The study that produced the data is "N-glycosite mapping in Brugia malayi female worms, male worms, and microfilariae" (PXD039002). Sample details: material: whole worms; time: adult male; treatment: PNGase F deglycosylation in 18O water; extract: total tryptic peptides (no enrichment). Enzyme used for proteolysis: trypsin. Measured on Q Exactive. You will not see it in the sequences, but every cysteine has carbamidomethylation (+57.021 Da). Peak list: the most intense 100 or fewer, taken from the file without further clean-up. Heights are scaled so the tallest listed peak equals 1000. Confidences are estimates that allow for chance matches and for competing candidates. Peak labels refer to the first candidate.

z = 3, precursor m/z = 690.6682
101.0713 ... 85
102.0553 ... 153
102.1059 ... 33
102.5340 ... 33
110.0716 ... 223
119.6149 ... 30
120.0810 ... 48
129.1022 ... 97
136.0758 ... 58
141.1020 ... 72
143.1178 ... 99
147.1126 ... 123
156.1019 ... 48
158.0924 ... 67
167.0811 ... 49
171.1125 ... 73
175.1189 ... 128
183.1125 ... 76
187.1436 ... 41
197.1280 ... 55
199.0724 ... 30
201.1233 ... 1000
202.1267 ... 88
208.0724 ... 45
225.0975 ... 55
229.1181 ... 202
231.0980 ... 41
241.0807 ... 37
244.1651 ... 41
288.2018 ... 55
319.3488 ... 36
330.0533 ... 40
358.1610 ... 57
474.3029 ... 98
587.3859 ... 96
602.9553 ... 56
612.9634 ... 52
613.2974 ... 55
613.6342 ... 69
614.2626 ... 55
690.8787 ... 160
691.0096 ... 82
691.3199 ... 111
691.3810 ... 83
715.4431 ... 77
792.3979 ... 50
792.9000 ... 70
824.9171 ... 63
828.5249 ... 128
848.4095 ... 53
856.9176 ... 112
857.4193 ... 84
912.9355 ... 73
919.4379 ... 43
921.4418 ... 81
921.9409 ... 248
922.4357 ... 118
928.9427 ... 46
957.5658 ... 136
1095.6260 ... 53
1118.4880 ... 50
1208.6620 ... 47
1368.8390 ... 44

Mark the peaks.
101.0713 Q immonium, 102.0553 E immonium, 110.0716 H immonium, 158.0924 y(1)-NH3, 175.1189 y(1), 201.1233 a(2), 202.1267 a(2) 13C, 229.1181 b(2), 288.2018 y(2), 358.1610 b(3), 474.3029 y(4), 587.3859 y(5), 715.4431 y(6), 792.3979 y(13)^2, 792.9000 y(13)^2 13C, 824.9171 y(14)-CH4SO^2, 828.5249 y(7), 848.4095 y(14)-NH3^2, 856.9176 y(14)^2, 857.4193 y(14)^2 13C, 912.9355 y(15)-NH3^2, 921.4418 y(15)^2, 957.5658 y(8), 1208.6620 y(10)

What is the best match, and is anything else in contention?
DLEENNM[Oxidation]NHELQISVLR [99%]

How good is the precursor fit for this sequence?
m/z (calc) = 690.6689; error = -1.0 ppm.

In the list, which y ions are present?
y1, y2, y4, y5, y6, y7, y8, y10, y13, y14 and y15.

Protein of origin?
BMA-MYO-3 (Bma-myo-3, A0A1P6BIP7), residues 1191 to 1207.